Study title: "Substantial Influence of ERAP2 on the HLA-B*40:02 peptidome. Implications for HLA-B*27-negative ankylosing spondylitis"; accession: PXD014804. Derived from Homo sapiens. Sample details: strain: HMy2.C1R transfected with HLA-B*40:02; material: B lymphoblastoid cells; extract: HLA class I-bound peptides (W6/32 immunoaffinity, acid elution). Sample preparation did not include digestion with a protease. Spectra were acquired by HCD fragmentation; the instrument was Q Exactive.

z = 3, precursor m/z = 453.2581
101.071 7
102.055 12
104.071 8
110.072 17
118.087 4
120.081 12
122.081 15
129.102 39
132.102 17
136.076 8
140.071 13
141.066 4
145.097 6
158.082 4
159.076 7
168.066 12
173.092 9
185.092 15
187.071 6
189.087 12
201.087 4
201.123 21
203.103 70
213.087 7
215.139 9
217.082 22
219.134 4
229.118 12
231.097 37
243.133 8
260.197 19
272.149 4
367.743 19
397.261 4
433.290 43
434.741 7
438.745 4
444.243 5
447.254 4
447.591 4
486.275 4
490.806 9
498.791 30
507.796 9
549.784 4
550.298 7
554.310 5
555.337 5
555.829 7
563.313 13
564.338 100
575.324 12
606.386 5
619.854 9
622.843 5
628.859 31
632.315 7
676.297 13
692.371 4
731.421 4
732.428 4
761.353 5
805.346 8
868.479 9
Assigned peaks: 102.055 (immonium E) | 110.072 (immonium H) | 120.081 (immonium F) | 132.102 (y(1)) | 159.076 (int. DA-CO) | 187.071 (int. DA) | 203.103 (a(2)) | 213.087 (b(2)-H2O) | 231.097 (b(2)) | 260.197 (y(2)) | 397.261 (y(3)) | 433.290 (y(7)²⁺) | 447.254 (precursor-H2O³⁺) | 447.591 (precursor-H2O³⁺ iso1) | 490.806 (y(8)²⁺) | 549.784 (b(9)²⁺) | 555.337 (y(9)-H2O²⁺) | 555.829 (y(9)-NH3²⁺) | 564.338 (y(9)²⁺) | 619.854 (y(10)-H2O²⁺) | 628.859 (y(10)²⁺)
Best candidate: TEFDARKLHKL
Estimated probability: 99%
Mods: none
Molecular formula: C61H100N18O17
Monoisotopic mass: 1356.7514 Da
Backbone bonds with an ion: 7 of 10
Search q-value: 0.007
Measured neutral mass: 1356.752 Da
Order taken from the database: A5-L8